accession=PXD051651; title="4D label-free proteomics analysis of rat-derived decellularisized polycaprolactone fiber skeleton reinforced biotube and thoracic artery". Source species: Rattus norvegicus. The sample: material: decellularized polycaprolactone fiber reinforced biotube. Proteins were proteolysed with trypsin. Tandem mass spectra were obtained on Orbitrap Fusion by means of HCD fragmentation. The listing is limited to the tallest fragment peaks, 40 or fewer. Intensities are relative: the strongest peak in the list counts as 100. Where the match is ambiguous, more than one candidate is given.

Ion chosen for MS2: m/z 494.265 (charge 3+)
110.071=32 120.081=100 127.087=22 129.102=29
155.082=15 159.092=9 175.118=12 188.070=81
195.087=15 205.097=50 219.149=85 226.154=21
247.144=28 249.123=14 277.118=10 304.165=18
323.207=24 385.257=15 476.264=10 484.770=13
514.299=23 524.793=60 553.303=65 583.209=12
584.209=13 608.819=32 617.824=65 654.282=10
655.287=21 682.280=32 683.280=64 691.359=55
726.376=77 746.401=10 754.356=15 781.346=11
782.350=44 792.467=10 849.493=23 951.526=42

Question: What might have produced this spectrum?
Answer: VFEGPPKPDEPLR - confident

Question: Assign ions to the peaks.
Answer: 120.081 [Imm-F], 127.087 [int. GP-CO], 155.082 [int. GP], 175.118 [y1], 219.149 [a2], 226.154 [int. PK], 247.144 [b2], 249.123 [int. FE-CO], 277.118 [int. FE], 323.207 [int. PPK], 385.257 [y3], 476.264 [y8++], 514.299 [y4], 524.793 [y9++], 553.303 [y10++], 608.819 [y11-H2O++], 617.824 [y11++], 691.359 [y12++], 726.376 [y6], 951.526 [y8]

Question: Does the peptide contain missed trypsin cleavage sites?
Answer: None.